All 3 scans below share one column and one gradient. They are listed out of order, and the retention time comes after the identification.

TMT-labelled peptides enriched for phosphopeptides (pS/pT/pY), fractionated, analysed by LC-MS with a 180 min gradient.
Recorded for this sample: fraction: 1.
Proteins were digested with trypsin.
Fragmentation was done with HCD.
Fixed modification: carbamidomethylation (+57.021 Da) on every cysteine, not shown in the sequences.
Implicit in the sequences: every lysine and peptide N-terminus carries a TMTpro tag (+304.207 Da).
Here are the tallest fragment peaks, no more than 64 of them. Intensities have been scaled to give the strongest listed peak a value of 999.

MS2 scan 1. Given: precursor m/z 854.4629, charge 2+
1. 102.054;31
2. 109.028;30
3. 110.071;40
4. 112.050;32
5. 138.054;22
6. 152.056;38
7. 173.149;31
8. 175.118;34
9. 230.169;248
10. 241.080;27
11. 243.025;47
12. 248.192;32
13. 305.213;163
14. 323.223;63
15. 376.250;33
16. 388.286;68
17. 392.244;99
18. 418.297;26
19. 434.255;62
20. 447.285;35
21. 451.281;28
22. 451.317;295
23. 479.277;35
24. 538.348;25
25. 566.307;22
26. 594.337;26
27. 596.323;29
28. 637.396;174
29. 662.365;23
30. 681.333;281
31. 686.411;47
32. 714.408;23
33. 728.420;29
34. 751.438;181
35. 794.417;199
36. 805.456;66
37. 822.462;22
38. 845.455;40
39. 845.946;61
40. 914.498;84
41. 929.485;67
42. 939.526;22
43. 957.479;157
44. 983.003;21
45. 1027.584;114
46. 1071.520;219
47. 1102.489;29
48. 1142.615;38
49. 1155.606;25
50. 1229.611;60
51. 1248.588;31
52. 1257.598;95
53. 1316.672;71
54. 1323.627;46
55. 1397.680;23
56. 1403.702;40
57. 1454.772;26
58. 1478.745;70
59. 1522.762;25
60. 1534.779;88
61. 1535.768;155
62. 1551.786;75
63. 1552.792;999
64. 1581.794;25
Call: SSSDLYNWK (0.99)
Identified fragments:
305.213 whole tag
392.244 b1+
451.281 a2+
451.317 y1+
479.277 b2+
566.307 b3+
637.396 y2+
681.333 b4+
751.438 y3+
794.417 b5+
845.455 p-H2O++
845.946 p-NH3++
914.498 y4+
929.485 a6+
957.479 b6+
1027.584 y5+
1071.520 b7+
1142.615 y6+
1229.611 a8+
1257.598 b8+
1316.672 y8+
Retention time: 96.4 min

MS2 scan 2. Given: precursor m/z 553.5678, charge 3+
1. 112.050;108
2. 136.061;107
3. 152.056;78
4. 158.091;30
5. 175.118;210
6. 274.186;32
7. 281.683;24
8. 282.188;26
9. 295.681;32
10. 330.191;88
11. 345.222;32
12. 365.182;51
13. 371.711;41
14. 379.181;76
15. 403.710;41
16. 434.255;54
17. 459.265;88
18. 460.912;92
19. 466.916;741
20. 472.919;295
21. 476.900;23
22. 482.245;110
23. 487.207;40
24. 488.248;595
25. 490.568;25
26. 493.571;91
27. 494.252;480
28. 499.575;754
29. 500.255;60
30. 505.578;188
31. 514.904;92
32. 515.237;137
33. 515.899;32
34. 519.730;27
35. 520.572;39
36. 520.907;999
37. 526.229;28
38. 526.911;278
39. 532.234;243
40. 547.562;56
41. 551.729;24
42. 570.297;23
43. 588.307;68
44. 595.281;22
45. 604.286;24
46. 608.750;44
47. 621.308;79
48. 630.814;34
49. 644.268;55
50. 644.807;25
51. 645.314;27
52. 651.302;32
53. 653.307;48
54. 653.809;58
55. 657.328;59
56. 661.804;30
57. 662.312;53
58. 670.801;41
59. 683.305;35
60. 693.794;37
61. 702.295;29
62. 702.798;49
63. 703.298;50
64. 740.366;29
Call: ERS[Phospho]M[Oxidation]S[Phospho]ENAVR (0.99)
Identified fragments:
158.091 y1-NH3+
175.118 y1+
274.186 y2+
295.681 b2++
330.191 b3-H3PO4++
345.222 y3+
379.181 b3++
403.710 b4-H3PO4++
434.255 b1+
459.265 y4+
487.207 b5-H3PO4++
520.907 p-H3PO4+++
532.234 p-CH4SO+++
547.562 p-H2O+++
551.729 b6-H3PO4++
570.297 y5-H2O+
588.307 y5+
608.750 b7-H3PO4++
644.268 b8-H3PO4++
657.328 y6-H3PO4+
Retention time: 23.4 min

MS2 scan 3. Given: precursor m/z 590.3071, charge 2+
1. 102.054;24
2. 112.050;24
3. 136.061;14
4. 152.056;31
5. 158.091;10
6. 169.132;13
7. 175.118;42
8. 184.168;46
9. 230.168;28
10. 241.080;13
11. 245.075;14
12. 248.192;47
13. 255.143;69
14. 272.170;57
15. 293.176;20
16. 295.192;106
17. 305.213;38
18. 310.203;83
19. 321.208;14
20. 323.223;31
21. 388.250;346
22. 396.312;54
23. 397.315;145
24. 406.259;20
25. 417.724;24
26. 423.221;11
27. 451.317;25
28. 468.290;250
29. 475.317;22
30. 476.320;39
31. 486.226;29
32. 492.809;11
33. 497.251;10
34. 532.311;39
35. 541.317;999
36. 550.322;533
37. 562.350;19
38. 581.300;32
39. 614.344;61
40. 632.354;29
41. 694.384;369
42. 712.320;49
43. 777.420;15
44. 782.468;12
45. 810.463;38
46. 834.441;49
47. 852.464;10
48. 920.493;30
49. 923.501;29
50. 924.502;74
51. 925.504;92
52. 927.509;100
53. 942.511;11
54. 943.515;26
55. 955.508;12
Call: T[Phospho]PEPVPR (0.95)
Identified fragments:
102.054 Imm-E
158.091 y1-NH3+
175.118 y1+
255.143 y2-NH3+
272.170 y2+
305.213 whole tag
423.221 internal PEPV
468.290 y4+
486.226 b1+
541.317 p-H3PO4++
581.300 p-H2O++
614.344 b3-H3PO4+
694.384 y6+
712.320 b3+
810.463 b5-H3PO4+
Retention time: 48.7 min